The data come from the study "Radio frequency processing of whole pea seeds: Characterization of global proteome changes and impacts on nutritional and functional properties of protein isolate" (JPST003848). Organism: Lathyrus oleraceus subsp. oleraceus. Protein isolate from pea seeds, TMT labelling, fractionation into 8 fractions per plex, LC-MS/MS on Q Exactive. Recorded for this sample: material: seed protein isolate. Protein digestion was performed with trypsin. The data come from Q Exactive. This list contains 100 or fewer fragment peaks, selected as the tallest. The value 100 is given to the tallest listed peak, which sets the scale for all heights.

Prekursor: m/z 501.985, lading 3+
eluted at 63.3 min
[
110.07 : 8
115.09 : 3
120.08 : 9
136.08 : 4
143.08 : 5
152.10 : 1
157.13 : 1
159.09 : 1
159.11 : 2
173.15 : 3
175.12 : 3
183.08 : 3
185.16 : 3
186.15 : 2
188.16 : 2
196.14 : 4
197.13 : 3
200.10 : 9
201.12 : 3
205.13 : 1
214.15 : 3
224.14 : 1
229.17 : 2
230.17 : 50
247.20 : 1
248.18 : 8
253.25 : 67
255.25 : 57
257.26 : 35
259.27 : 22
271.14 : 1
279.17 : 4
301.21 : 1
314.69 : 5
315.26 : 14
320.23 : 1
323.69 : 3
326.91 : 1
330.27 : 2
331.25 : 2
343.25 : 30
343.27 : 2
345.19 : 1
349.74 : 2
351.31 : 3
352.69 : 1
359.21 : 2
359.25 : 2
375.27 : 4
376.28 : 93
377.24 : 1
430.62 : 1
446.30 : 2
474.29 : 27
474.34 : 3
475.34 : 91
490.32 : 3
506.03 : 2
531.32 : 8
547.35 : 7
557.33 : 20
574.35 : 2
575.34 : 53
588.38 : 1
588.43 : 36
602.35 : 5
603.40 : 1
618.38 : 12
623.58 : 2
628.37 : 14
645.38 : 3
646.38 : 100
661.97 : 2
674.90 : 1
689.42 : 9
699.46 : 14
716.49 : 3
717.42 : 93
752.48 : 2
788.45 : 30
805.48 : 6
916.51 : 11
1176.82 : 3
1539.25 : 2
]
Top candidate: [TMT6plex]-IMTAAAQLVK[TMT6plex]
Est. probability: 99%
Bonds covered: 9 of 9
Protein's organism: Pisum sativum
Stretches of unproven order: none
Fragment ions:
  646.38 b4
  376.28 y1
  717.42 b5
  475.34 y2
  575.34 b3
  230.17 intact tag
  588.43 y3
  788.45 b6
  343.25 b1
  474.29 b2
  557.33 b3-H2O
  699.46 y4-NH3
  315.26 a1
  628.37 b4-H2O
  618.38 a4
  916.51 b7
  689.42 a5
  200.10 AQ internal
  547.35 a3
  143.08 AA internal
  115.09 AA-CO internal
  716.49 y4
  446.30 a2
  359.25 y1-NH3
  271.14 AAQ internal